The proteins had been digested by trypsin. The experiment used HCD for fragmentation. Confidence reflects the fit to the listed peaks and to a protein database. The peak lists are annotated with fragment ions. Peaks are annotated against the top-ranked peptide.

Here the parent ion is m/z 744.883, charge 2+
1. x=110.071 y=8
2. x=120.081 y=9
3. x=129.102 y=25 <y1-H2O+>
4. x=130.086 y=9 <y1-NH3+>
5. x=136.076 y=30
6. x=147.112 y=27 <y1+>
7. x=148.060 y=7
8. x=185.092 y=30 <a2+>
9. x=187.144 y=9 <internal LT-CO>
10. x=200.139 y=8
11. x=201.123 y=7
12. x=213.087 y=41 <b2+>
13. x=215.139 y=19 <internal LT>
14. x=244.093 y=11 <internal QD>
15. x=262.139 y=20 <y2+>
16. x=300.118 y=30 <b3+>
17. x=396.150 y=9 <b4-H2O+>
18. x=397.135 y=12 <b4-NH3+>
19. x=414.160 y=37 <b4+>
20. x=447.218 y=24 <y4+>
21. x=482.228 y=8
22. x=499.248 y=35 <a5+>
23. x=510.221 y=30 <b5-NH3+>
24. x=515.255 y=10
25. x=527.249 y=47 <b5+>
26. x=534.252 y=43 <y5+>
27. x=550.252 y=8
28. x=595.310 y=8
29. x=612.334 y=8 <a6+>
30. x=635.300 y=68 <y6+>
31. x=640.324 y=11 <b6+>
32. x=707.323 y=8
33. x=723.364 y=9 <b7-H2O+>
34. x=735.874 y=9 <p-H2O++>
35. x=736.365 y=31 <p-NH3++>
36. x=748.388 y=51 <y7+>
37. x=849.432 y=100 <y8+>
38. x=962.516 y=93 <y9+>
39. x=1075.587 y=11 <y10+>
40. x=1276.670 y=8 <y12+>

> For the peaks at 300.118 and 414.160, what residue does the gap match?
For a gap of 114.042, the match is asparagine (N), with residue mass 114.043.

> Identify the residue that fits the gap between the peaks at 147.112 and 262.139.
That is a gap of 115.027, so it matches aspartate (D) (residue mass 115.027).

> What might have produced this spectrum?
PDSNLLTITSGQDK
Estimated confidence: almost certain
Other candidates: none close

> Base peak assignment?
m/z 849.432, ion y8+, the last 8 residues (TITSGQDK), charge 1+.

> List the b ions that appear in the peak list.
b2, b3, b4, b5 and b6.